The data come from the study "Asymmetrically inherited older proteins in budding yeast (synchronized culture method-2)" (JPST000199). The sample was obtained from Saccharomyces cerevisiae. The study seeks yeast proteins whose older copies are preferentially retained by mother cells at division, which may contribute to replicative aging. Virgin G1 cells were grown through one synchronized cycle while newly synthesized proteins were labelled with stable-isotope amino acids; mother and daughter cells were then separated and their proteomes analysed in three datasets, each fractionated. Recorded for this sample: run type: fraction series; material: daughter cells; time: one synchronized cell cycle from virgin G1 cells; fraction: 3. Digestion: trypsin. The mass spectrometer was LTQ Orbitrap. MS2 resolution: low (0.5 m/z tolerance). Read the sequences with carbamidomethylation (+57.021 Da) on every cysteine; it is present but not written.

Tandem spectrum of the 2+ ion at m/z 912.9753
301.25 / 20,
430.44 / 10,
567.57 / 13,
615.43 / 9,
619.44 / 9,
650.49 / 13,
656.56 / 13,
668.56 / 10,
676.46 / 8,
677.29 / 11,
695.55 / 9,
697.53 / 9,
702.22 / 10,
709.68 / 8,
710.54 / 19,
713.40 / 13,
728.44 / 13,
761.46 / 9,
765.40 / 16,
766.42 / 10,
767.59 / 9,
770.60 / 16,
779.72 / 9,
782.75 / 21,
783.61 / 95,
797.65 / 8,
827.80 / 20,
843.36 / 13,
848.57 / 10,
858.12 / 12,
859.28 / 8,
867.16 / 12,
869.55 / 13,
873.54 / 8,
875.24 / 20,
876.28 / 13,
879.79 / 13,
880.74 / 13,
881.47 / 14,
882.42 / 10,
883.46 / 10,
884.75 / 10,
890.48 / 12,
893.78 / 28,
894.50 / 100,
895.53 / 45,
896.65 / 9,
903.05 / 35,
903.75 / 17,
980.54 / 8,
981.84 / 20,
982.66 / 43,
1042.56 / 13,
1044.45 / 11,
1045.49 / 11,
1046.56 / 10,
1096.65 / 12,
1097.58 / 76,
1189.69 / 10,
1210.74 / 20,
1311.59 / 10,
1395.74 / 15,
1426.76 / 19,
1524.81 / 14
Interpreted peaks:
783.61	y7
982.66	y9 +AQ
1097.58	y10 +D
1210.74	y11 +I
656.56	y12²⁺ +T
1426.76	y13 +D
770.60	y14²⁺ +I
615.43	b6
728.44	b7 +I
843.36	b8 +D
1042.56	b10 +AQ
695.55	b13²⁺ +PLH
894.50	y8-NH3
895.53	y8-NH3 isotope
Call: AVDIDTIDAQPLHEGPK(+6) [0.99]
Modified residues: a heavy SILAC label on K17 | Formula: C73[13C]6H127N21O28 | Precursor error: -0.0 ppm | Share of listed intensity explained: 43% | Backbone bonds with an ion: 8 of 16 | Organism: Saccharomyces cerevisiae | Order not fixed by the main ion series: A1-D3, A9-Q10, P11-H13, E14-K17